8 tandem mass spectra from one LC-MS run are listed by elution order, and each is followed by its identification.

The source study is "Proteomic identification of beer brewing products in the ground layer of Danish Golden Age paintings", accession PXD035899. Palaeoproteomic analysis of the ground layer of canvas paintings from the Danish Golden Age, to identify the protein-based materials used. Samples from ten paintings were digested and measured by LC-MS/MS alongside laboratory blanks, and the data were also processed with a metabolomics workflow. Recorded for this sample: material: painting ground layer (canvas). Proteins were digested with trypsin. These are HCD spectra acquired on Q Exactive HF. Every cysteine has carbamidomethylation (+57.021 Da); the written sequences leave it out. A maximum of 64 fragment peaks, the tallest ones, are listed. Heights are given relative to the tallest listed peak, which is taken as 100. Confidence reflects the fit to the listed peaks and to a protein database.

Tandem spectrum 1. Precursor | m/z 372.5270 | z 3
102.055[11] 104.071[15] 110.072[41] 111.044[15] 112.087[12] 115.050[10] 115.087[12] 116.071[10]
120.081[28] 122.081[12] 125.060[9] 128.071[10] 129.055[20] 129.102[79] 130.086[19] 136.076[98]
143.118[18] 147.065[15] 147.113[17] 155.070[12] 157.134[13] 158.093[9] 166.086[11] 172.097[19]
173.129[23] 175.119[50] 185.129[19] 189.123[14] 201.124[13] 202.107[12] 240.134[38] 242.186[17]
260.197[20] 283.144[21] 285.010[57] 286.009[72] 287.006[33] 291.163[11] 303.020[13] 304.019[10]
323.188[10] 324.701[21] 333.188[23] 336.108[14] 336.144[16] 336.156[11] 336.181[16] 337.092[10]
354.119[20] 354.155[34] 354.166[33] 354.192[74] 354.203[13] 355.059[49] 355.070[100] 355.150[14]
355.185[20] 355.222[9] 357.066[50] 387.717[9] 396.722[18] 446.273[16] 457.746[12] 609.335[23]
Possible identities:
1) GGSPAHYISAR, probability 99%
Elemental formula: C48H74N16O15
Monoisotopic mass: 1114.5520 Da
Bonds covered: 6 of 10
Fragment annotation: 110.072 is Imm-H; 112.087 is Imm-R-NH3; 115.050 is b2; 136.076 is Imm-Y; 158.093 is y1-NH3; 175.119 is y1; 333.188 is y3; 446.273 is y4; 457.746 is y8²⁺; 609.335 is y5

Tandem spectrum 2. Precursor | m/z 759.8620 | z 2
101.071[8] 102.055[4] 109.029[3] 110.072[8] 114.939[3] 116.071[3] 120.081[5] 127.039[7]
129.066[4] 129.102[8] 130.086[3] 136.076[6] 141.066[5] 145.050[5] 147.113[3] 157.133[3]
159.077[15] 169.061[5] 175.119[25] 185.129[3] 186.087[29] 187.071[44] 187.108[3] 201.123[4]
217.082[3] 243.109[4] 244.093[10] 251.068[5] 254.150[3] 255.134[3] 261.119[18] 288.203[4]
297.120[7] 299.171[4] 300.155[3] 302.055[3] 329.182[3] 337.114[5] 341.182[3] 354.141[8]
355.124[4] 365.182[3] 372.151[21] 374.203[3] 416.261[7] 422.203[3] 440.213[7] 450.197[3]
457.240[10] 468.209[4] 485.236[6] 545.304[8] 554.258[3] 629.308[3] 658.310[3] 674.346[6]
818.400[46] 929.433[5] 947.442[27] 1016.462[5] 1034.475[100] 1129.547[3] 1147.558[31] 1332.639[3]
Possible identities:
1) GEGQISEGSEEQIR, probability 99%
Elemental formula: C60H99N19O27
Monoisotopic mass: 1517.6958 Da
Bonds covered: 11 of 13
Source protein: Cupin type-1 domain-containing protein (CFC21_079957, A0A9R1I1Q5)
Fragment annotation: 101.071 is Imm-Q; 102.055 is Imm-E; 159.077 is a2; 169.061 is b2-H2O; 175.119 is y1; 186.087 is internal GQ; 187.071 is b2; 201.123 is internal IS; 217.082 is internal SE; 244.093 is b3; 288.203 is y2; 299.171 is internal GQI; 329.182 is internal QIS; 354.141 is b4-H2O; 355.124 is b4-NH3; 372.151 is b4; 416.261 is y3; 457.240 is a5; 468.209 is b5-NH3; 485.236 is b5; 545.304 is y4; 554.258 is b6-H2O; 629.308 is y11-H2O²⁺; 658.310 is y12-NH3²⁺; 674.346 is y5; 818.400 is y7; 929.433 is y8-H2O; 947.442 is y8; 1016.462 is y9-H2O; 1034.475 is y9; 1129.547 is y10-H2O; 1147.558 is y10; 1332.639 is y12

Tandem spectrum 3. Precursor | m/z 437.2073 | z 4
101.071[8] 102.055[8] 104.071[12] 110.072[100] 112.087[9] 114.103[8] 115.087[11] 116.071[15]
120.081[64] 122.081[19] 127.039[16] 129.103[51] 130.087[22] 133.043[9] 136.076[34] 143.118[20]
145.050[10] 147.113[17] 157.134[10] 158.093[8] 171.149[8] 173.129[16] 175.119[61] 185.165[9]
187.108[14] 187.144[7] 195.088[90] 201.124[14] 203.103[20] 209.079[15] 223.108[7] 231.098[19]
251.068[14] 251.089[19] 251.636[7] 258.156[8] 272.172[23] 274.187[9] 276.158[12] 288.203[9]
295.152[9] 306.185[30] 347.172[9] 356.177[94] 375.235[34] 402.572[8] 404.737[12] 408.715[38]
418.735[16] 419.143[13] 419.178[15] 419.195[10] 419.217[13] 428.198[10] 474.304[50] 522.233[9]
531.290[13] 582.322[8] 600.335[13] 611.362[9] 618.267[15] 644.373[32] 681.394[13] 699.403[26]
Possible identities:
1) RHHASLNFTCAEM(+15.99)R, probability 90%
Elemental formula: C71H112N26O22S2
Monoisotopic mass: 1744.7886 Da
Bonds covered: 5 of 13
Fragment annotation: 102.055 is Imm-E; 110.072 is Imm-H; 112.087 is Imm-R-NH3; 120.081 is Imm-F; 133.043 is Imm-C(cam); 158.093 is y1-NH3; 175.119 is y1; 251.636 is b4²⁺; 258.156 is y2-CH4SO; 276.158 is b2-H2O; 295.152 is b5²⁺; 408.715 is b7²⁺; 522.233 is y4; 618.267 is y5-CH4SO

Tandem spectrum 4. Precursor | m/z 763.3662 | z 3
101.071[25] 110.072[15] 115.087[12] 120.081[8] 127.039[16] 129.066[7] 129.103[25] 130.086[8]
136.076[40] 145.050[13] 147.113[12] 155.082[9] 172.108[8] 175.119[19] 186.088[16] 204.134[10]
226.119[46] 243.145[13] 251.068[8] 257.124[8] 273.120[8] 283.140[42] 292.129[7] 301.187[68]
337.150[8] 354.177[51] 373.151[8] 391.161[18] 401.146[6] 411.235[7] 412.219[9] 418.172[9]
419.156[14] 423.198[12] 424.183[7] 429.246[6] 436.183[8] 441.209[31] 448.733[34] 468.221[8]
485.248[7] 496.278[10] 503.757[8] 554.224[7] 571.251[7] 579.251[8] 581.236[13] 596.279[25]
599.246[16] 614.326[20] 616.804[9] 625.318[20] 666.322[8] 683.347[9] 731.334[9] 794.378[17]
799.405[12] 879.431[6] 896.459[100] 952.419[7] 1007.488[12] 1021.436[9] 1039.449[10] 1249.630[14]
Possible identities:
1) QGSYYPGQASPQQPGQGQQPGK, probability 99%
Elemental formula: C98H146N30O34
Monoisotopic mass: 2287.0618 Da
Bonds covered: 13 of 21
Fragment annotation: 101.071 is a1; 129.103 is y1-H2O; 130.086 is y1-NH3; 136.076 is Imm-Y; 147.113 is y1; 155.082 is internal PG; 186.088 is b2; 204.134 is y2; 226.119 is internal PQ; 257.124 is internal QQ; 273.120 is b3; 283.140 is internal PGQ; 301.187 is y3; 354.177 is internal PQQ; 411.235 is y4-H2O; 412.219 is y4-NH3; 418.172 is b4-H2O; 419.156 is b4-NH3; 429.246 is y4; 436.183 is b4; 441.209 is internal SPQQ; 448.733 is y9²⁺; 468.221 is internal PGQGQ; 571.251 is a5; 581.236 is b5-H2O; 596.279 is internal PGQGQQ; 599.246 is b5; 614.326 is y6; 616.804 is y12-NH3²⁺; 625.318 is y12²⁺; 799.405 is y8; 879.431 is y9-NH3; 896.459 is y9; 952.419 is b9; 1007.488 is y10-NH3; 1021.436 is b10-H2O; 1039.449 is b10; 1249.630 is y12

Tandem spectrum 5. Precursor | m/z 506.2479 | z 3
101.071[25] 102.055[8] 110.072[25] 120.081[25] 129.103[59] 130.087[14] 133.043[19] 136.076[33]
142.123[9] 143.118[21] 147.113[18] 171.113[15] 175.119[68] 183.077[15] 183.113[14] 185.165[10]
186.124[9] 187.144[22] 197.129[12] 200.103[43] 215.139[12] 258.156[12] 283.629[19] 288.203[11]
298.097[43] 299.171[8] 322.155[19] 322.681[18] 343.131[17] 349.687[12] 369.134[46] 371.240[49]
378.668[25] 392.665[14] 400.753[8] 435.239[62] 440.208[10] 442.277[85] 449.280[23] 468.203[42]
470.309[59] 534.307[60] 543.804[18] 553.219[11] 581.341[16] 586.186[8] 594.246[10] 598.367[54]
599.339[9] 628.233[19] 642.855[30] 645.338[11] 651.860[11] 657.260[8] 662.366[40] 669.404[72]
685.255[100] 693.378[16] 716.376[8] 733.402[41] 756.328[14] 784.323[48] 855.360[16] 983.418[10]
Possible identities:
1) CHAVCGVAQVIM(+15.99)R, probability 99%
Elemental formula: C61H105N21O18S3
Monoisotopic mass: 1515.7109 Da
Bonds covered: 11 of 12
Fragment annotation: 101.071 is Imm-Q; 110.072 is Imm-H; 133.043 is a1; 143.118 is internal AV-CO; 171.113 is internal AV; 175.119 is y1; 200.103 is internal AQ; 258.156 is y2-CH4SO; 298.097 is b2; 299.171 is internal VAQ; 322.155 is y2; 343.131 is b6²⁺; 369.134 is b3; 371.240 is y3-CH4SO; 392.665 is b7²⁺; 435.239 is y3; 440.208 is a4; 468.203 is b4; 470.309 is y4-CH4SO; 534.307 is y4; 598.367 is y5-CH4SO; 628.233 is b5; 645.338 is y5-NH3; 657.260 is a6; 662.366 is y5; 669.404 is y6-CH4SO; 685.255 is b6; 716.376 is y6-NH3; 733.402 is y6; 756.328 is a7; 784.323 is b7; 855.360 is b8; 983.418 is b9

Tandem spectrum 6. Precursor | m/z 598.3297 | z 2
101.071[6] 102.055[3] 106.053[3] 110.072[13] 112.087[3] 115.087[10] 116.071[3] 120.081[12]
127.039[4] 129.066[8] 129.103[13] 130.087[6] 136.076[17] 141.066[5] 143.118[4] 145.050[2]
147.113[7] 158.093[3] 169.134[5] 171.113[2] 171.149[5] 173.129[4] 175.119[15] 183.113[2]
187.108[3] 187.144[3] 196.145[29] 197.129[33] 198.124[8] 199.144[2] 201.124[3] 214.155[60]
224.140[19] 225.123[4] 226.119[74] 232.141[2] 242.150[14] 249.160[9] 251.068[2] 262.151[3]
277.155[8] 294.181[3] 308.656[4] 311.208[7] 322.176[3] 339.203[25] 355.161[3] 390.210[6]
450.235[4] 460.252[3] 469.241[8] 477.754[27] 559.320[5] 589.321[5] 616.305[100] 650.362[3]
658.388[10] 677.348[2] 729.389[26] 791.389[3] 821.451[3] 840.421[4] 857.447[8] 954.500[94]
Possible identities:
1) QLPQIPEQSR, probability 99%
Elemental formula: C51H86N16O17
Monoisotopic mass: 1194.6357 Da
Bonds covered: 7 of 9
Fragment annotation: 101.071 is a1; 102.055 is Imm-E; 112.087 is Imm-R-NH3; 158.093 is y1-NH3; 175.119 is y1; 198.124 is internal PQ-CO; 214.155 is a2; 224.140 is b2-H2O; 225.123 is b2-NH3; 226.119 is internal PQ; 242.150 is b2; 262.151 is y2; 308.656 is y5²⁺; 311.208 is a3; 322.176 is b3-NH3; 339.203 is b3; 355.161 is internal PEQ; 390.210 is y3; 450.235 is b4-NH3; 469.241 is y8-NH3²⁺; 477.754 is y8²⁺; 589.321 is prec-H2O²⁺; 616.305 is y5; 729.389 is y6; 840.421 is y7-NH3; 857.447 is y7; 954.500 is y8

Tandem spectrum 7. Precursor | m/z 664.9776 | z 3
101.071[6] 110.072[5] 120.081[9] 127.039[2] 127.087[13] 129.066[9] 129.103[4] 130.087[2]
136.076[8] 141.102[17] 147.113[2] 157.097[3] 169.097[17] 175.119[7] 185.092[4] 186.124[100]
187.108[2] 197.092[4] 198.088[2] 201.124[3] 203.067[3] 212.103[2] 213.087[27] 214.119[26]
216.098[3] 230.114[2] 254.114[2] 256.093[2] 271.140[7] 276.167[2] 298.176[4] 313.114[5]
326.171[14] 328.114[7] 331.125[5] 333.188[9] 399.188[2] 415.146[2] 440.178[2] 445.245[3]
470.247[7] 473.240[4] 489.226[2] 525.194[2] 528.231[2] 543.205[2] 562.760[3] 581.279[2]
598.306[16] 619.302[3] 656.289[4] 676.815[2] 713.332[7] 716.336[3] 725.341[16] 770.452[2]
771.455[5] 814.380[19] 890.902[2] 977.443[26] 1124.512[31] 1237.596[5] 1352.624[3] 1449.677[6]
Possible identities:
1) NVGASDPDIFYTDQHGTR, probability 99%
Elemental formula: C85H125N25O31
Monoisotopic mass: 1991.8973 Da
Bonds covered: 14 of 17
Source protein: Beta-amylase (LOC542896, A0A3B6KSH4)
Fragment annotation: 101.071 is Imm-Q; 110.072 is Imm-H; 120.081 is Imm-F; 129.066 is internal GA; 129.103 is internal VG-CO; 136.076 is Imm-Y; 157.097 is internal VG; 175.119 is y1; 185.092 is internal DP-CO; 186.124 is a2; 197.092 is b2-NH3; 198.088 is internal GAS-H2O; 203.067 is internal SD; 213.087 is internal DP; 214.119 is b2; 216.098 is internal GAS; 254.114 is b3-NH3; 271.140 is b3; 276.167 is y2; 326.171 is internal PDI; 328.114 is internal DPD; 331.125 is internal GASD; 333.188 is y3; 415.146 is internal SDPD; 470.247 is y4; 473.240 is internal PDIF; 489.226 is y8²⁺; 562.760 is y9²⁺; 581.279 is y5-NH3; 598.306 is y5; 619.302 is y10²⁺; 676.815 is y11²⁺; 713.332 is y6; 716.336 is y12-H2O²⁺; 725.341 is y12²⁺; 814.380 is y7; 977.443 is y8; 1124.512 is y9; 1237.596 is y10; 1352.624 is y11; 1449.677 is y12

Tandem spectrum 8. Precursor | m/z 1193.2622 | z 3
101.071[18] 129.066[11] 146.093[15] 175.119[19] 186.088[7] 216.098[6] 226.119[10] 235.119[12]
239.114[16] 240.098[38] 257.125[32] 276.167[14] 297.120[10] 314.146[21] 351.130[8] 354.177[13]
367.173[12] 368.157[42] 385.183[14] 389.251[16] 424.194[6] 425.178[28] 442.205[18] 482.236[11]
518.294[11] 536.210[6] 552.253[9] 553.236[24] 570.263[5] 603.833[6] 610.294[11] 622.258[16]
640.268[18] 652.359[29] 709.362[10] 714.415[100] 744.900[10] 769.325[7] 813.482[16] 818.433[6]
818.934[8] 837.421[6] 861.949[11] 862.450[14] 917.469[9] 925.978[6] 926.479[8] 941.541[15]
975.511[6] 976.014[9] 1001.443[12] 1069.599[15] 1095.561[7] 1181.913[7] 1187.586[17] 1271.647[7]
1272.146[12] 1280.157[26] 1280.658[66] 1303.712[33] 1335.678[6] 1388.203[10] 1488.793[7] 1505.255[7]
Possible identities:
1) QQQGQSFSQPQQQQVQSFGQPHQQVPVEITR, probability 99%
Elemental formula: C153H237N49O51
Monoisotopic mass: 3576.7458 Da
Bonds covered: 20 of 30
Source protein: Bifunctional inhibitor/plant lipid transfer protein/seed storage helical domain-containing protein (CFC21_095313, A0A9R1MX97)
Fragment annotation: 101.071 is a1; 175.119 is y1; 186.088 is internal QG; 216.098 is internal QS; 226.119 is internal QP; 235.119 is internal PH; 239.114 is b2-H2O; 240.098 is b2-NH3; 257.125 is b2; 276.167 is y2; 314.146 is internal QQG; 354.177 is internal QPQ; 367.173 is b3-H2O; 368.157 is b3-NH3; 385.183 is b3; 389.251 is y3; 424.194 is b4-H2O; 425.178 is b4-NH3; 442.205 is b4; 482.236 is internal QPQQ; 518.294 is y4; 552.253 is b5-H2O; 553.236 is b5-NH3; 570.263 is b5; 603.833 is y10²⁺; 610.294 is internal PQQQQ; 640.268 is b6-NH3; 652.359 is y11²⁺; 709.362 is internal PQQQQV; 714.415 is y6; 744.900 is y13²⁺; 813.482 is y7; 818.433 is y14²⁺; 818.934 is y14²⁺ 13C; 861.949 is y15²⁺; 862.450 is y15²⁺ 13C; 917.469 is y16-NH3²⁺; 925.978 is y16²⁺; 926.479 is y16²⁺ 13C; 941.541 is y8; 975.511 is y17²⁺; 976.014 is y17²⁺ 13C; 1001.443 is b9-H2O; 1069.599 is y9; 1187.586 is prec-NH3³⁺; 1271.647 is y22-NH3²⁺; 1272.146 is y22-NH3²⁺ 13C; 1280.157 is y22²⁺; 1280.658 is y22²⁺ 13C; 1303.712 is y11; 1335.678 is y23-NH3²⁺; 1488.793 is y13